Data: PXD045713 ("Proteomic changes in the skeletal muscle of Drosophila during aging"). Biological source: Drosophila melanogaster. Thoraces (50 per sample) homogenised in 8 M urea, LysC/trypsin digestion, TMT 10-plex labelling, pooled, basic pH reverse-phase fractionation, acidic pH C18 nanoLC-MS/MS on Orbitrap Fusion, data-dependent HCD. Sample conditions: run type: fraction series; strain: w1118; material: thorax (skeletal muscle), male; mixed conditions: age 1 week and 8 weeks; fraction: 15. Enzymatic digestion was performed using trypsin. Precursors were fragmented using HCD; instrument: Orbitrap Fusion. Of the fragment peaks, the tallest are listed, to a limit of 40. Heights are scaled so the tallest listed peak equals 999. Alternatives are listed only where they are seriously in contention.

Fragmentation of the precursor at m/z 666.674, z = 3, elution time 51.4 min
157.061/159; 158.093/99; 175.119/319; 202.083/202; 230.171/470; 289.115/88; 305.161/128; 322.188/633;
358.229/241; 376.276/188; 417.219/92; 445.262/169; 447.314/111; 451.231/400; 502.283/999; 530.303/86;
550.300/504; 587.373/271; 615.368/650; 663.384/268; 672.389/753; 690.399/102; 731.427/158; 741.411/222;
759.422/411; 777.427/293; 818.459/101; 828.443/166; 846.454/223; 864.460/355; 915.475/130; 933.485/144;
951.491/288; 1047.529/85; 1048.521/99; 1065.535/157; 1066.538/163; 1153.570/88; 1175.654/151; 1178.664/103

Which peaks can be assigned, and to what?
158.093: y1-NH3, 175.119: y1, 202.083: int SN, 230.171: cleaved tag, 289.115: int SSN, 305.161: y2-NH3, 322.188: y2, 358.229: b1, 445.262: b2, 451.231: y3, 502.283: b3, 550.300: y4, 587.373: a4, 615.368: b4, 663.384: y5, 672.389: b5, 731.427: a6, 741.411: b6-H2O, 759.422: b6, 777.427: y6, 818.459: a7, 828.443: b7-H2O, 846.454: b7, 864.460: y7, 915.475: b8-H2O, 933.485: b8, 951.491: y8, 1047.529: b9, 1065.535: y9, 1066.538: y9 13C

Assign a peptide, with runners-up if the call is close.
(+229.16)-QSGLGSSSNSSNLVEFR [0.99]

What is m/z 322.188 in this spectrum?
m/z 322.188 is assigned as y2, that is, the last 2 residues (FR), charge 1+.

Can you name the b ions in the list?
b1, b2, b3, b4, b5, b6, b7, b8 and b9.

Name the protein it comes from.
Proteasomal ubiquitin receptor ADRM1 homolog (Rpn13, Q7K2G1), residues 5 to 21.